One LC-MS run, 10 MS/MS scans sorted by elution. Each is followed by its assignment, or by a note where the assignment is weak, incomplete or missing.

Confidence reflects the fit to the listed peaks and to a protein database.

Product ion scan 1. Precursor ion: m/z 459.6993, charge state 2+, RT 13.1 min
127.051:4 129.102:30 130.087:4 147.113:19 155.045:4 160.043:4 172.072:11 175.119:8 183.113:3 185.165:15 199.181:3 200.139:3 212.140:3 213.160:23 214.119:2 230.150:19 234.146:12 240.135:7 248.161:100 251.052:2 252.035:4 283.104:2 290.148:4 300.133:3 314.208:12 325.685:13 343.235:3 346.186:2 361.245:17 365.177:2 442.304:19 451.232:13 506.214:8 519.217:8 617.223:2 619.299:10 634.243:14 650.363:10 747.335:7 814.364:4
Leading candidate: GNIDNDDR
ID confidence: 90%
Modified residues: none
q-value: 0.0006
Ions assigned: 634.243: y5; 172.072: b2; 175.119: y1; 519.217: y4; 747.335: y6; 290.148: y2; 155.045: b2-NH3; 617.223: y5-NH3
Apparently also in the isolation window: NGQIC[Carbamidomethyl]NGR/2 at m/z 459.71, with 300.133: b3; 346.186: y3; 506.214: y4; 619.299: y5

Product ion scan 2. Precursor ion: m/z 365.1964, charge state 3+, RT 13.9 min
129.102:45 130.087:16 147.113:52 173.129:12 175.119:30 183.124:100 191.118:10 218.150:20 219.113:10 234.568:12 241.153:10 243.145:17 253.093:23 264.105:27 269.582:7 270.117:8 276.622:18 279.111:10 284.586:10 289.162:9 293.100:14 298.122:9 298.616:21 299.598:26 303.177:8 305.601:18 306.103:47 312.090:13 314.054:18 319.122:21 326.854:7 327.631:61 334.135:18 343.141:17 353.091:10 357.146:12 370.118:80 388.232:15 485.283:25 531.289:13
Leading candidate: DHLDKPVNR
ID confidence: 90%
Modified residues: none
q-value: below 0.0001
Ions assigned: 175.119: y1; 485.283: y4; 253.093: b2; 243.145: y4++; 388.232: y3; 289.162: y2; 326.854: y8+++

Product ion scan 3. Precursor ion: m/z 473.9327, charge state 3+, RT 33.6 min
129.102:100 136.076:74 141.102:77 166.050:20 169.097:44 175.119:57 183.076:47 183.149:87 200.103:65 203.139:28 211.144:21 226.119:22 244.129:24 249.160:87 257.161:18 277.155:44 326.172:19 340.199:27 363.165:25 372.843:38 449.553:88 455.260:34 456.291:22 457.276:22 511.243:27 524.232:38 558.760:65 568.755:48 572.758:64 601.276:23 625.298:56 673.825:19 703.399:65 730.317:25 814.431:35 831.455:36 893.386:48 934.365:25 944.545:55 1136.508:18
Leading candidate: AQYIIQGEELKK
ID confidence: 90%
Modified residues: none
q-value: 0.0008
Ions assigned: 129.102: y1-H2O; 136.076: immonium Y; 703.399: y6; 200.103: b2; 944.545: y8; 183.076: b2-NH3; 831.455: y7; 814.431: y7-NH3; 363.165: b3

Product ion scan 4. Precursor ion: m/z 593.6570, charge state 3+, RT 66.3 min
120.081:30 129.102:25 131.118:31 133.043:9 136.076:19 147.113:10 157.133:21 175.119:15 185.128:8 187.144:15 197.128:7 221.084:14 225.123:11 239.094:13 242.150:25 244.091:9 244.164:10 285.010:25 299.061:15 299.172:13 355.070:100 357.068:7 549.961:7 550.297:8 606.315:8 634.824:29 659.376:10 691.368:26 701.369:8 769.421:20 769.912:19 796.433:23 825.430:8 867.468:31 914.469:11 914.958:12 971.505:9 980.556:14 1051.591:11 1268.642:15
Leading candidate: LQGVLGC[Carbamidomethyl]ALAHEEIIR
ID confidence: 99%
Modified residues: carbamidomethylation on C7
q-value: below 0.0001
Ions assigned: 867.468: y7; 634.824: y11++; 691.368: y12++; 242.150: b2; 796.433: y6; 175.119: y1; 1268.642: y11; 980.556: y8; 299.172: b3; 225.123: b2-NH3; 1051.591: y9; 659.376: y5; 133.043: immonium C(cam); 606.315: y10++

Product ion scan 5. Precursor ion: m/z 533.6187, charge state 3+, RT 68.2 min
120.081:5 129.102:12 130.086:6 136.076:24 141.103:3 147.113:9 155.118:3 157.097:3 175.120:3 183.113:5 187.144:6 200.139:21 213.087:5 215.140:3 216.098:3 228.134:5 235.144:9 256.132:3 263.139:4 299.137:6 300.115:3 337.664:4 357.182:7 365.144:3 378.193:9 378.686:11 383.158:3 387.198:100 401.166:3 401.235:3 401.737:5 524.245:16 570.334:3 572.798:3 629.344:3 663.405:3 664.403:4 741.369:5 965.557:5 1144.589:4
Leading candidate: NLNLDETTKYFLK
ID confidence: 90%
Modified residues: none
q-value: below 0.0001
Ions assigned: 136.076: immonium Y; 200.139: a2; 129.102: y1-H2O; 147.113: y1; 130.086: y1-NH3; 228.134: b2; 120.081: immonium F; 1144.589: y9; 572.798: y9++; 629.344: y10++; 570.334: y4

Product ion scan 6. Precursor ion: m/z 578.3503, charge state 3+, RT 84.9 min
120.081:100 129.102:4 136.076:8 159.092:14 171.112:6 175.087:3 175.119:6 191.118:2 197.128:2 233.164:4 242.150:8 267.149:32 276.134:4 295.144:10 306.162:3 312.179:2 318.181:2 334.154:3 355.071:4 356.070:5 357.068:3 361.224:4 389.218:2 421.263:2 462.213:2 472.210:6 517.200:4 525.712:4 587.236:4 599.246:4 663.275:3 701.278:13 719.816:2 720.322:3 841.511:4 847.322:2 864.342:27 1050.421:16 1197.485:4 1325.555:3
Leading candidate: IKYIFNIPLIQSVGK
ID confidence: 60%
Other possibilities: something else (prob. 40%)
Ions assigned: 120.081: immonium F; 136.076: immonium Y; 129.102: y1-H2O; 841.511: y8; 421.263: y8++
Apparently also in the isolation window: FFLGAFWYNDC[Carbamidomethyl]HR/3 at m/z 578.26, with 175.119: y1; 295.144: b2; 312.179: y2; 472.210: y3; 587.236: y4; 701.278: y5; 864.342: y6; 1050.421: y7; 1197.485: y8; 1325.555: y10

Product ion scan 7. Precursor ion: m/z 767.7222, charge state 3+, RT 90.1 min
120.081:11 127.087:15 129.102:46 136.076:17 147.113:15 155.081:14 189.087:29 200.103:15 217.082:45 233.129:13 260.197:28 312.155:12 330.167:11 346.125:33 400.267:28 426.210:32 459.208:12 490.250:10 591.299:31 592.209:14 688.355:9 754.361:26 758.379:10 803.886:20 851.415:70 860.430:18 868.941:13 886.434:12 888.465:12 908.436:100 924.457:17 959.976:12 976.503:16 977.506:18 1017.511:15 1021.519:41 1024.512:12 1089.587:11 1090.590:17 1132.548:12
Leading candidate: [Gln->pyro-Glu]-QKMYPWMALVAIQNEDPRK
ID confidence: 90%
Modified residues: cyclisation to pyroglutamate on the N-terminus
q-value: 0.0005
Ions assigned: 129.102: y1-H2O; 400.267: y3; 136.076: immonium Y; 147.113: y1; 886.434: y7; 758.379: y6

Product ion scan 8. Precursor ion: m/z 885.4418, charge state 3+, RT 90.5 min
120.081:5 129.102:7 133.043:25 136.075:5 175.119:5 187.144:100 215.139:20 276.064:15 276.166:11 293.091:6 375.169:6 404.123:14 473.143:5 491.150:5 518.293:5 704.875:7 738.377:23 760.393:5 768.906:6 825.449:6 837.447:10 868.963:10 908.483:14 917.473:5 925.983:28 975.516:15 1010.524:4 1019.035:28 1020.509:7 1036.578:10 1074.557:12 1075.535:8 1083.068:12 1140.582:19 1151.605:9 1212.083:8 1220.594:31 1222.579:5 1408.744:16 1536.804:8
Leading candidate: TIC[Carbamidomethyl]DQSVNSLQGSIDKAVGYLETR
ID confidence: 99%
Modified residues: carbamidomethylation on C3
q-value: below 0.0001
Ions assigned: 187.144: a2; 1220.594: y22++; 1019.035: y19++; 925.983: y17++; 133.043: immonium C(cam); 738.377: y6; 215.139: b2; 1140.582: y21++; 1408.744: y13; 975.516: y18++; 276.064: internal C[Carbamidomethyl]D; 404.123: internal C[Carbamidomethyl]DQ; 908.483: y8; 1083.068: y20++; 1074.557: y20-NH3++; 276.166: y2; 837.447: y7; 868.963: y16++; 1036.578: y9; 1151.605: y10; 1536.804: y14; 1212.083: y22-NH3++; 704.875: y13++; 768.906: y14++; 375.169: b3; 825.449: y15++; 760.393: y14-NH3++; 175.119: y1; 136.075: immonium Y; 518.293: y4; 917.473: y17-NH3++; 1010.524: y19-NH3++

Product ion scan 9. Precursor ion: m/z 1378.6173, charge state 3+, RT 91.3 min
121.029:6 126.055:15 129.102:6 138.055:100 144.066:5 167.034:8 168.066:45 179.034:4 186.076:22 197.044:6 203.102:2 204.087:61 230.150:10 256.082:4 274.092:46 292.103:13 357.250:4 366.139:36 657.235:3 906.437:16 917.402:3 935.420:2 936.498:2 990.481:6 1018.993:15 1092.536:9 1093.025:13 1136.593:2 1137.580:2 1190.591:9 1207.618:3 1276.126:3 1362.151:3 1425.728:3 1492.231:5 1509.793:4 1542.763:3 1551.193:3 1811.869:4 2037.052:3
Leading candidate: TTGC[Carbamidomethyl]SLSEVVDM[Oxidation]DGDGNPVFGPAPSSDAFAAEMERYPLK
ID confidence: 90%
Modified residues: carbamidomethylation on C4 and oxidation on M12
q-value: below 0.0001
Ions assigned: 906.437: y16++; 1018.993: y19++; 1092.536: y20++; 1190.591: y22++; 129.102: y1-H2O; 990.481: y18++; 1811.869: y16; 357.250: y3; 1276.126: y24++; 1207.618: y10; 1362.151: y26++; 1425.728: y12; 917.402: b9-H2O; 1136.593: y9; 936.498: y7; 203.102: b2; 935.420: b9

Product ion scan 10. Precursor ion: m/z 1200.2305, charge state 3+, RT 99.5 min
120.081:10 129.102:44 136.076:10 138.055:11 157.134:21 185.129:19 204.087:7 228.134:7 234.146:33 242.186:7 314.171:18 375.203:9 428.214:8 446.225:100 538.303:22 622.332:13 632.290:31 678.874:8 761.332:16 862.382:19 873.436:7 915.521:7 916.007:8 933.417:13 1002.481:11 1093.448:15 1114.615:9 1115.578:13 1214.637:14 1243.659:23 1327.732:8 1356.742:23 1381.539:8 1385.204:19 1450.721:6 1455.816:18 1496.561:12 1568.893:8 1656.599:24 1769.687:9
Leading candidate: IKPLGFTEEVEIVLNFIC[Carbamidomethyl]DC[Carbamidomethyl]QC[Carbamidomethyl]ATEGEPDSK
ID confidence: 99%
Modified residues: carbamidomethylation on C18, carbamidomethylation on C20 and carbamidomethylation on C22
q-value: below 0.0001
Ions assigned: 446.225: y4; 129.102: y1-H2O; 234.146: y2; 632.290: y6; 1656.599: y14; 1356.742: b12; 1243.659: b11; 862.382: y8; 1455.816: b13; 761.332: y7; 1093.448: y10; 933.417: y9; 622.332: b11++; 1496.561: y13; 120.081: immonium F; 375.203: internal LNF; 1769.687: y15; 1114.615: b10; 678.874: b12++; 1568.893: b14; 1381.539: y12; 428.214: y4-H2O; 242.186: b2; 228.134: internal LN

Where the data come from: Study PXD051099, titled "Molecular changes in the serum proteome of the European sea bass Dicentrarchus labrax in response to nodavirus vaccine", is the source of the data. The sample was obtained from Dicentrarchus labrax. Conditions of this sample: material: blood serum. Digestion enzyme: trypsin. Source instrument: Orbitrap Exploris 480.